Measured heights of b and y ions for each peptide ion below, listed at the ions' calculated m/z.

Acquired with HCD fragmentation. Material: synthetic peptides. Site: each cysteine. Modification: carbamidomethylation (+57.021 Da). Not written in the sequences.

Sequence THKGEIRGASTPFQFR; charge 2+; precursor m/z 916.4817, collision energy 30
m=175.119 h=100 = y1;
m=239.114 h=87 = b2;
m=322.187 h=10 = y2;
m=367.209 h=24 = b3;
m=553.273 h=24 = b5;
m=583.807 h=9 = y10++;
m=640.349 h=95 = y11++;
m=666.357 h=18 = b6;
m=694.367 h=29 = y5;
m=733.381 h=28 = y13++;
m=755.892 h=37 = b14++;
m=795.415 h=17 = y6;
m=797.428 h=29 = y14++;
m=822.458 h=32 = b7;
m=829.426 h=18 = b15++;
m=865.958 h=32 = y15++;
m=1010.505 h=72 = y9;
m=1138.596 h=18 = b11;
m=1279.691 h=12 = y11;
m=1657.844 h=21 = b15

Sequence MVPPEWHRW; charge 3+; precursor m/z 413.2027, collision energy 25
m=205.097 h=1 = y1;
m=231.116 h=7 = b2;
m=249.632 h=1 = y3++;
m=342.672 h=1 = y4++;
m=361.198 h=1 = y2;
m=407.193 h=1 = y5++;
m=455.720 h=26 = y6++;
m=498.257 h=3 = y3;
m=504.246 h=100 = y7++;
m=553.780 h=2 = y8++;
m=684.336 h=4 = y4;
m=813.379 h=3 = y5;
m=910.432 h=12 = y6

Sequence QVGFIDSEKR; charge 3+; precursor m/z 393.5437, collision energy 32
m=152.111 h=1 = y2++;
m=175.119 h=23 = y1;
m=216.632 h=1 = y3++;
m=228.134 h=2 = b2;
m=260.148 h=21 = y4++;
m=285.156 h=1 = b3;
m=303.214 h=37 = y2;
m=317.661 h=15 = y5++;
m=374.203 h=30 = y6++;
m=432.257 h=11 = y3;
m=447.738 h=5 = y7++;
m=476.248 h=13 = y8++;
m=519.289 h=56 = y4;
m=634.315 h=100 = y5;
m=747.400 h=36 = y6;
m=894.468 h=1 = y7;
m=951.489 h=2 = y8

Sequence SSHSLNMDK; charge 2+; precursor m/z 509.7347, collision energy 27
m=147.113 h=16 = y1;
m=175.071 h=4 = b2;
m=262.140 h=9 = y2;
m=312.130 h=15 = b3;
m=393.180 h=3 = y3;
m=399.162 h=7 = b4;
m=422.703 h=100 = y7++;
m=466.219 h=17 = y8++;
m=507.223 h=7 = y4;
m=512.246 h=2 = b5;
m=620.307 h=10 = y5;
m=626.289 h=6 = b6;
m=707.339 h=44 = y6;
m=757.330 h=6 = b7;
m=844.398 h=9 = y7;
m=872.357 h=14 = b8

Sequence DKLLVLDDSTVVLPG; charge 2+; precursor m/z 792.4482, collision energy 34
m=173.092 h=100 = y2;
m=244.129 h=2 = b2;
m=286.176 h=9 = y3;
m=357.213 h=3 = b3;
m=456.755 h=1 = b8++;
m=470.297 h=5 = b4;
m=500.271 h=1 = b9++;
m=550.795 h=1 = b10++;
m=569.366 h=9 = b5;
m=682.450 h=7 = b6;
m=797.477 h=3 = b7;
m=912.504 h=3 = b8;
m=999.536 h=2 = b9;
m=1100.583 h=6 = b10;
m=1199.652 h=9 = b11;
m=1298.720 h=6 = b12;
m=1411.804 h=2 = b13

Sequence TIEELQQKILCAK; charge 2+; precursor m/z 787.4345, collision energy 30
m=147.113 h=25 = y1;
m=215.139 h=68 = b2;
m=218.150 h=34 = y2;
m=344.182 h=39 = b3;
m=378.181 h=75 = y3;
m=473.224 h=49 = b4;
m=491.265 h=55 = y4;
m=494.784 h=2 = y8++;
m=551.326 h=27 = y9++;
m=586.308 h=18 = b5;
m=604.349 h=41 = y5;
m=615.847 h=28 = y10++;
m=680.369 h=100 = y11++;
m=714.367 h=12 = b6;
m=714.382 h=12 = b12++;
m=732.444 h=41 = y6;
m=736.911 h=15 = y12++;
m=842.425 h=15 = b7;
m=860.502 h=45 = y7;
m=970.520 h=19 = b8;
m=988.561 h=60 = y8;
m=1083.604 h=29 = b9;
m=1101.645 h=44 = y9;
m=1196.688 h=18 = b10;
m=1230.688 h=32 = y10;
m=1356.719 h=4 = b11;
m=1359.730 h=51 = y11;
m=1427.756 h=3 = b12

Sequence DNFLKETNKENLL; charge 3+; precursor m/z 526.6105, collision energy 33
m=132.102 h=100 = y1;
m=230.077 h=84 = b2;
m=245.186 h=17 = y2;
m=359.229 h=1 = y3;
m=377.146 h=31 = b3;
m=488.271 h=1 = y4;
m=490.230 h=5 = b4;
m=544.801 h=18 = y9++;
m=601.343 h=14 = y10++;
m=610.301 h=7 = b10++;
m=616.366 h=4 = y5;
m=618.325 h=2 = b5;
m=667.323 h=19 = b11++;
m=674.877 h=14 = y11++;
m=723.865 h=5 = b12++;
m=747.367 h=5 = b6;
m=831.457 h=5 = y7;
m=848.415 h=2 = b7;
m=960.500 h=5 = y8;
m=962.458 h=4 = b8;
m=1088.595 h=2 = y9

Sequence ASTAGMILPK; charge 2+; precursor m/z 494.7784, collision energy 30
m=147.113 h=13 = y1;
m=159.076 h=18 = b2;
m=244.166 h=100 = y2;
m=260.124 h=3 = b3;
m=301.191 h=1 = y5++;
m=329.701 h=1 = y6++;
m=331.161 h=1 = b4;
m=357.250 h=24 = y3;
m=365.220 h=8 = y7++;
m=388.183 h=1 = b5;
m=415.744 h=5 = y8++;
m=459.260 h=1 = y9++;
m=470.334 h=13 = y4;
m=519.223 h=1 = b6;
m=601.374 h=15 = y5;
m=632.307 h=1 = b7;
m=658.396 h=98 = y6;
m=729.433 h=67 = y7;
m=830.480 h=33 = y8;
m=842.444 h=2 = b9;
m=917.512 h=6 = y9

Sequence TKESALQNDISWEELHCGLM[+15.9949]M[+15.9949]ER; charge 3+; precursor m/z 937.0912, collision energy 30
m=175.119 h=23 = y1;
m=230.150 h=100 = b2;
m=304.162 h=4 = y2;
m=359.193 h=66 = b3;
m=446.225 h=21 = b4;
m=451.197 h=7 = y3;
m=517.262 h=37 = b5;
m=533.217 h=21 = y8++;
m=589.759 h=11 = y9++;
m=598.232 h=9 = y4;
m=630.346 h=43 = b6;
m=758.404 h=17 = b7;
m=768.338 h=26 = y6;
m=855.358 h=7 = y13++;
m=911.900 h=9 = y14++;
m=928.369 h=36 = y7;
m=941.453 h=10 = b16++;
m=969.413 h=9 = y15++;
m=987.474 h=15 = b9;
m=1026.435 h=17 = y16++;
m=1065.427 h=29 = y8;
m=1090.464 h=12 = y17++;
m=1100.558 h=6 = b10;
m=1106.521 h=6 = b19++;
m=1147.006 h=8 = y18++;
m=1187.590 h=10 = b11;
m=1226.041 h=5 = y20++;
m=1290.562 h=7 = y21++;
m=1307.554 h=9 = y10;
m=1436.597 h=6 = y11;
m=1709.708 h=5 = y13

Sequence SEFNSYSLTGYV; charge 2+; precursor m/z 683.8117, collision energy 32
m=118.086 h=75 = y1;
m=217.082 h=100 = b2;
m=281.150 h=87 = y2;
m=338.171 h=23 = y3;
m=364.150 h=17 = b3;
m=439.219 h=23 = y4;
m=478.193 h=19 = b4;
m=552.303 h=8 = y5;
m=565.225 h=15 = b5;
m=639.335 h=7 = y6;
m=728.289 h=8 = b6;
m=815.321 h=14 = b7;
m=1086.474 h=7 = b10

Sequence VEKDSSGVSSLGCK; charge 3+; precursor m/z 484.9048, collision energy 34
m=147.113 h=28 = y1;
m=229.118 h=7 = b2;
m=307.143 h=17 = y2;
m=364.165 h=68 = y3;
m=401.701 h=4 = b8++;
m=477.249 h=44 = y4;
m=559.272 h=7 = b5;
m=564.281 h=49 = y5;
m=612.798 h=8 = y12++;
m=651.313 h=100 = y6;
m=677.319 h=5 = y13++;
m=703.326 h=41 = b7;
m=802.394 h=9 = b8;
m=807.403 h=8 = y8;
m=981.467 h=4 = y10